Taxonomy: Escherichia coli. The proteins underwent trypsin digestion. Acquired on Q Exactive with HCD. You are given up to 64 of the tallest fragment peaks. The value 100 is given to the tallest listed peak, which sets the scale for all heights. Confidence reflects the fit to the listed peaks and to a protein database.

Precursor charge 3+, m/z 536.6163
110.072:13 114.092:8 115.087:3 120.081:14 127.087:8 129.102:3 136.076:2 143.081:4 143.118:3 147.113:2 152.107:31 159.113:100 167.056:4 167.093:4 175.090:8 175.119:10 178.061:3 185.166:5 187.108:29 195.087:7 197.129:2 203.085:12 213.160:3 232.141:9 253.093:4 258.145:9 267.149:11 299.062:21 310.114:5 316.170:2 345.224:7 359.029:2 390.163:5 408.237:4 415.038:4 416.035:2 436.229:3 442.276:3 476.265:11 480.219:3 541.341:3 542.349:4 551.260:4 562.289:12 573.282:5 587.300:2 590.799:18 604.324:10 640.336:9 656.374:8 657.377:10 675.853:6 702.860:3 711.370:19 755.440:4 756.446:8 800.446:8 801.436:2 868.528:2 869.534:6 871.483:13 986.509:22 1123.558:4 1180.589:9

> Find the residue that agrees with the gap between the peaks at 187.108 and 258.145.
Peak-to-peak difference 71.037; matches alanine (A), residue mass 71.037.

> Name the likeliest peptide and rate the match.
SVAAVGHDAK(+68.03)QMLGR, 99%

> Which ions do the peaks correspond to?
175.119 -> y1; 232.141 -> y2; 345.224 -> y3; 476.265 -> y4; 604.324 -> y5; 800.446 -> y6; 871.483 -> y7; 986.509 -> y8; 562.289 -> y9^2; 1180.589 -> y10; 590.799 -> y10^2; 640.336 -> y11^2; 675.853 -> y12^2; 711.370 -> y13^2; 187.108 -> b2; 258.145 -> b3; 587.300 -> y5-NH3; 702.860 -> y13-NH3^2; 159.113 -> a2; 115.087 -> internal-AA-CO; 143.081 -> internal-AA; 167.093 -> internal-GH-CO; 195.087 -> internal-GH; 253.093 -> internal-HD; 310.114 -> internal-GHD; 110.072 -> H immonium